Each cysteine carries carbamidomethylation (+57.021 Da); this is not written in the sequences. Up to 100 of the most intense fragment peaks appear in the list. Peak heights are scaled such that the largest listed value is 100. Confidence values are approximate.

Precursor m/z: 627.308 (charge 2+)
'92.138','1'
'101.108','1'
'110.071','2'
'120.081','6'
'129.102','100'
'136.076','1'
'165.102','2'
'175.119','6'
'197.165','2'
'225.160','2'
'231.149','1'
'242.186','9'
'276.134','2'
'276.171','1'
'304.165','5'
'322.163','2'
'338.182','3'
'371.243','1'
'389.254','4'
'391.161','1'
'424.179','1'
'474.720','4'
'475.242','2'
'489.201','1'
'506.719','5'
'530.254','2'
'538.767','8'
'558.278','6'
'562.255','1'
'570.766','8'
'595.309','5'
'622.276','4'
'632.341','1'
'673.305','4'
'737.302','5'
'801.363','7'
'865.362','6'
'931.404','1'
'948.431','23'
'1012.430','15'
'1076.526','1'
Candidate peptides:
* IKFQDM[Oxidation]HYR - 99%
Formula: C56H84N16O15S | Backbone bonds with an ion: 8 of 8 | Protein match: Phosphoribosylamine--glycine ligase (purD, A3DEU8) | Protein positions: 405-413 | Organism: Acetivibrio thermocellus | Precursor neutral mass: 1252.601 Da
Assignments:
* 948.431 = y7-CH4SO
* 1012.430 = y7
* 242.186 = b2
* 570.766 = y8²⁺
* 538.767 = y8-CH4SO²⁺
* 801.363 = y6-CH4SO
* 175.119 = y1
* 120.081 = imm. F
* 865.362 = y6
* 558.278 = y4-CH4SO
* 506.719 = y7²⁺
* 595.309 = p-CH4SO²⁺
* 737.302 = y5
* 622.276 = y4
* 673.305 = y5-CH4SO
* 389.254 = b3
* 474.720 = y7-CH4SO²⁺
* 338.182 = y2
* 475.242 = y3
* 225.160 = b2-NH3
* 110.071 = imm. H
* 101.108 = imm. K
* 562.255 = y8-NH3²⁺
* 1076.526 = y8-CH4SO
* 632.341 = b5
* 136.076 = imm. Y
* 371.243 = b3-H2O
* 424.179 = y6-H2O²⁺
* 391.161 = internal FQD

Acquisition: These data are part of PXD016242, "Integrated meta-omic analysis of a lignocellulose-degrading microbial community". Cells separated from substrate by centrifugation, bead-beating lysis, SDS-PAGE with each lane cut into 16 slices, in-gel trypsin digestion, C18 desalting; nanoLC-MS/MS on Q Exactive, 90 min gradient, data-dependent top-10, label-free quantification. The sample: organism: SEM1b microbial consortium (Ruminiclostridium thermocellum, Coprothermobacter proteolyticus, Methanothermobacter thermautotrophicus and others); material: cells from culture; medium: spruce cellulose medium; time: 23 h. Digested with trypsin. Run on Q Exactive, fragmented with HCD.